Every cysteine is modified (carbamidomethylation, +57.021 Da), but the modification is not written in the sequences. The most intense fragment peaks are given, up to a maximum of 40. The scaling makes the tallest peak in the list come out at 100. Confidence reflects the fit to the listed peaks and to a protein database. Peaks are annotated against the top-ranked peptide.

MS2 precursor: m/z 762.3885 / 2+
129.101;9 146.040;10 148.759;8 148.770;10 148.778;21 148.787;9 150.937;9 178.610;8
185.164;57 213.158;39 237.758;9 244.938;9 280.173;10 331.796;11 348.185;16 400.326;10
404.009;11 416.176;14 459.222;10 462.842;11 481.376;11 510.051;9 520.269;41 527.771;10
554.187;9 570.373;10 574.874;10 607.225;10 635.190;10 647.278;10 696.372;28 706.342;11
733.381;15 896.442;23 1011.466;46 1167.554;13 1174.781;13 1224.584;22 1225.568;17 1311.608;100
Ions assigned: 348.185 is y3, 520.269 is y5, 733.381 is y7, 896.442 is y8, 1011.466 is y9, 1167.554 is y10, 1224.584 is y11, 1311.608 is y12, 213.158 is b2, 129.101 is y1-H2O, 185.164 is a2, 416.176 is int. SGK[Formyl]D
Top candidate: IVSGK[Formyl]DYNVTANSK
Estimated confidence: 90%
Modifications: formylation on K5; Molecular formula: C65H106N18O24; Source protein: L-lactate dehydrogenase A chain (LDHA, P00338); Protein's organism: Homo sapiens; Neutral mass: 1522.762 Da

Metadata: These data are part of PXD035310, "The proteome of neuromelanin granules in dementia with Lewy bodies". Species: Homo sapiens. Proteolysis was carried out with trypsin. The peptide ions were fragmented by HCD; the mass spectrometer was Orbitrap Fusion Lumos.